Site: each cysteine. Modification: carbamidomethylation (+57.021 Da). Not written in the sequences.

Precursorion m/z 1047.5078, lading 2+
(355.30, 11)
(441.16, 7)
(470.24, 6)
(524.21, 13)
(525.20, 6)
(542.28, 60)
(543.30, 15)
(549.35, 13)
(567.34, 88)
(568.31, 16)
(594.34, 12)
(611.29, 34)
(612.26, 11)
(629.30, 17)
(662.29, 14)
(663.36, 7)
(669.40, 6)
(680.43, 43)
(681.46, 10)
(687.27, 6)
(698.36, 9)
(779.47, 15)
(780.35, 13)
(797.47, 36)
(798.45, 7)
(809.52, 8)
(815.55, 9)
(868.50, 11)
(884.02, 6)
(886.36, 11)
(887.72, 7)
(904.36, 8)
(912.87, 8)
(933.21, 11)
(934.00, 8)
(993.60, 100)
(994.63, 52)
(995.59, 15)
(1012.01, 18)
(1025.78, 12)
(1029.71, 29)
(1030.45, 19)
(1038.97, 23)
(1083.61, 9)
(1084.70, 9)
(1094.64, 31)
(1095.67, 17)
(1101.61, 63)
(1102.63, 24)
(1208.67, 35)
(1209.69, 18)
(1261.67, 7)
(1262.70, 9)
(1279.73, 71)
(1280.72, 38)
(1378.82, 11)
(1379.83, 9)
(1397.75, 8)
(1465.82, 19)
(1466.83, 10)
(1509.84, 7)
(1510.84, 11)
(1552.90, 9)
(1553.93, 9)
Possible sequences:
#1 [+27.9949]-QLGNTSSVANTPSEIPDAHK (good, 90%)
Formula: C87H140N26O34 | Calculated monoisotopic mass: 2093.0025 Da | Matched intensity: 78% | Bonds covered: 13 of 19 | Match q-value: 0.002 | From protein: SWI/SNF complex subunit SWI3 (SWI3, P32591) | Location: 225-244
Assigned peaks:
* 355.30 = y_3
* 441.16 = b_4
* 470.24 = y_4
* 542.28 = b_5
* 543.30 = b_5+i
* 549.35 = y_5-H2O
* 567.34 = y_5
* 568.31 = y_5+i
* 611.29 = b_6-H2O
* 629.30 = b_6
* 680.43 = y_6
* 681.46 = y_6+i
* 698.36 = b_7-H2O
* 797.47 = b_8-H2O
* 809.52 = y_7
* 815.55 = b_8
* 868.50 = b_9-H2O
* 886.36 = b_9
* 993.60 = y_9
* 994.63 = y_9+i
* 1083.61 = b_11-H2O
* 1094.64 = y_10
* 1095.67 = y_10+i
* 1101.61 = b_11
* 1102.63 = b_11+i
* 1208.67 = y_11
* 1209.69 = y_11+i
* 1261.67 = y_12-H2O
* 1262.70 = y_12-NH3
* 1279.73 = y_12
* 1280.72 = y_12+i
* 1378.82 = y_13
* 1379.83 = y_13+i
* 1397.75 = b_14-NH3
* 1465.82 = y_14
* 1466.83 = y_14+i
* 1509.84 = b_15-H2O
* 1510.84 = b_15-NH3
* 1552.90 = y_15
* 1553.93 = y_15+i

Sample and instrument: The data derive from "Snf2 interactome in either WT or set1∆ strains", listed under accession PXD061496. Organism(s): Saccharomyces cerevisiae. Experimental condition: material: Snf2-GFP affinity purification; extract: GFP nanobody pull-down, in-gel trypsin digest. Digested with trypsin. Acquisition was done on Orbitrap Fusion. Fragment masses are of low resolution, good to about 0.5 m/z.